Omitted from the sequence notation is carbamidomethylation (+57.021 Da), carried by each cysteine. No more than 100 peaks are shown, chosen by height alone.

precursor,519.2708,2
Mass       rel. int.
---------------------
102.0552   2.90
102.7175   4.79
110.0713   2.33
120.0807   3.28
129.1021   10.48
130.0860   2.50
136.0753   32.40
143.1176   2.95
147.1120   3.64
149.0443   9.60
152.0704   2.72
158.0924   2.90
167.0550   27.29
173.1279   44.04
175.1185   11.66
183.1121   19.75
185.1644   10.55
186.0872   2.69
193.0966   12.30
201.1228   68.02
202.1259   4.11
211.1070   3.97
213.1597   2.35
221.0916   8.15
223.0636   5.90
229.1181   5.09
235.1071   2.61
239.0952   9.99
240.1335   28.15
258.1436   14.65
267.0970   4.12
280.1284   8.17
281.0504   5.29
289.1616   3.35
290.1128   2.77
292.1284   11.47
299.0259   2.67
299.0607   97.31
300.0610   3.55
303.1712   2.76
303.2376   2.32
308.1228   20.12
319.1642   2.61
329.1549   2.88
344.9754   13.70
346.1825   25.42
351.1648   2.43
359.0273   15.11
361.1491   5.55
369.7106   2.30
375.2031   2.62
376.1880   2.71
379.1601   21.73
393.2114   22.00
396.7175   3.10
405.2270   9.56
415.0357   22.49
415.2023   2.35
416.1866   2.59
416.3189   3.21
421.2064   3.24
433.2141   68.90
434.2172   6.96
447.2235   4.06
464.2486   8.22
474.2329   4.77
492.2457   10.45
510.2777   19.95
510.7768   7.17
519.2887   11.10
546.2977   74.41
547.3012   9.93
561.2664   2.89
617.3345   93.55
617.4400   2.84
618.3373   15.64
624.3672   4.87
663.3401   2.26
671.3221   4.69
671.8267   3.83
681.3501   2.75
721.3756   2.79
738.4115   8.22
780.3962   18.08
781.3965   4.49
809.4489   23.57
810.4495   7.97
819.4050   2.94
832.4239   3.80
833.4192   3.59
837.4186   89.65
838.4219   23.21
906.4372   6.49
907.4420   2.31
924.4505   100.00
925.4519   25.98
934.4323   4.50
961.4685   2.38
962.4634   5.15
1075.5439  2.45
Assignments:
mz,ion
175.12,y1+
289.16,y3+
346.18,y4+
433.21,y5+
546.30,y6+
617.33,y7+
780.40,y8+
837.42,y9+
924.45,y10+
201.12,b2+
258.14,b3+
421.21,b4+
492.25,b5+
158.09,y1-NH3+
329.15,y4-NH3+
415.20,y5-H2O+
416.19,y5-NH3+
819.41,y9-H2O+
906.44,y10-H2O+
183.11,b2-H2O+
240.13,b3-H2O+
474.23,b5-H2O+
173.13,a2+
393.21,a4+
464.25,a5+
193.10,internal GY-CO
221.09,internal GY
235.11,internal YA
290.11,internal SGY-H2O
292.13,internal GYA
308.12,internal SGY
379.16,internal SGYA
136.08,Imm-Y
202.13,b2+ isotope
434.22,y5+ isotope
547.30,y6+ isotope
618.34,y7+ isotope
781.40,y8+ isotope
838.42,y9+ isotope
907.44,y10-H2O+ isotope
925.45,y10+ isotope
Assignment: ISGYALSGGGR, high
Elemental formula: C44H72N14O15
Theoretical neutral mass: 1036.5302 Da
Precursor error: -3.0 ppm
Bonds covered: 9 of 10
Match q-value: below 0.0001

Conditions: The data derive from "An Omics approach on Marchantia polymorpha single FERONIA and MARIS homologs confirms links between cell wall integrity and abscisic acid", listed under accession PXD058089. In terms of species, the sample is from Marchantia polymorpha. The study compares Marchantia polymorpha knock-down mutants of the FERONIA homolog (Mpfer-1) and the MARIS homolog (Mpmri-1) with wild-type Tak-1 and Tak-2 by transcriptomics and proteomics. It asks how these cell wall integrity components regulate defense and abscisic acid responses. Conditions of this sample: run type: fraction series; material: thallus with rhizoids; pooled conditions: Tak-1, Tak-2, Mpfer-1, Mpmri-1; extract: strong cation exchange fractionation; fraction: SCX fraction 8. enzyme=trypsin. These are HCD spectra acquired on Q Exactive Plus.